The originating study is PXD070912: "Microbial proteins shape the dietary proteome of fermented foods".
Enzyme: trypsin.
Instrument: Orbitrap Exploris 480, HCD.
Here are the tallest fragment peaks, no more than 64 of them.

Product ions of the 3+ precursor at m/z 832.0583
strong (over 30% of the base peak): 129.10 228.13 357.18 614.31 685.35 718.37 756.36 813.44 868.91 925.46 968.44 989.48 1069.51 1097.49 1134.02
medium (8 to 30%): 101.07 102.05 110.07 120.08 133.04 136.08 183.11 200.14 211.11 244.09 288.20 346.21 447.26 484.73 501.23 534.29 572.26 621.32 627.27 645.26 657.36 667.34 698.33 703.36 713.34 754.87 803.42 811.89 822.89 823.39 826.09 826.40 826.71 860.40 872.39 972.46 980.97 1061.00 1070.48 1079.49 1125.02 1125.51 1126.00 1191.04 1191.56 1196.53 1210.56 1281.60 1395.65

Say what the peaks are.
756.36 y6; 968.44 y8; 484.73 y8²⁺; 1097.49 y9; 1210.56 y10; 1281.60 y11; 1395.65 y12; 698.33 y12²⁺; 754.87 y13²⁺; 811.89 y14²⁺; 868.91 y15²⁺; 925.46 y16²⁺; 989.48 y17²⁺; 1069.51 y18²⁺; 713.34 y18³⁺; 1134.02 y19²⁺; 1191.04 y20²⁺; 228.13 b2; 357.18 b3; 645.26 b5; 872.39 b7; 860.40 y15-NH3²⁺; 980.97 y17-NH3²⁺; 1061.00 y18-NH3²⁺; 1125.02 y19-H2O²⁺; 1125.51 y19-NH3²⁺; 211.11 b2-NH3; 1196.53 b10-NH3; 200.14 a2; 244.09 internal-NE; 101.07 imm Q; 102.05 imm E; 110.07 imm H; 133.04 imm C(cam)

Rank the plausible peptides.
LNEC(cam)QLNNLNALEPDHRVESE [firm]